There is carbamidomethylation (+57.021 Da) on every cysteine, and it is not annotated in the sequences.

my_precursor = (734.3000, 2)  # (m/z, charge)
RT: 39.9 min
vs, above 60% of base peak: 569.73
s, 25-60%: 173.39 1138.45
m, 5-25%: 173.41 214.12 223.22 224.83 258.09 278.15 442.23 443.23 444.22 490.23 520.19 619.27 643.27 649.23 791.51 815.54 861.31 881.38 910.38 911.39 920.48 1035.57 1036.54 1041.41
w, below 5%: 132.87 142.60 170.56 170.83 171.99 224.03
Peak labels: y2 at 278.15, y4 at 490.23, y5 at 619.27, y7 at 881.38, y8 at 1041.41, y9 at 1138.45, y9++ at 569.73, y10++ at 643.27, internal PC at 258.09, internal PCFDE at 649.23
Putative IDs: {"[Gln->pyro-Glu]-QAFPCFDEPDMK": "confident, 99%"}
Precursor mass error: +0.6 ppm | Backbone bonds with an ion: 7 of 11

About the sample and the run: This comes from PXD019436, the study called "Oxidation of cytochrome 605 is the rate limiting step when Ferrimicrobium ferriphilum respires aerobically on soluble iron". The sample originates from Ferrimicrobium acidiphilum DSM 19497. Experimental condition: run type: fraction series; strain: DSM 19497; material: cells; fraction: basic reverse phase fraction 07. Cleavage enzyme: trypsin. Spectra were acquired by HCD fragmentation; the instrument was Orbitrap Fusion.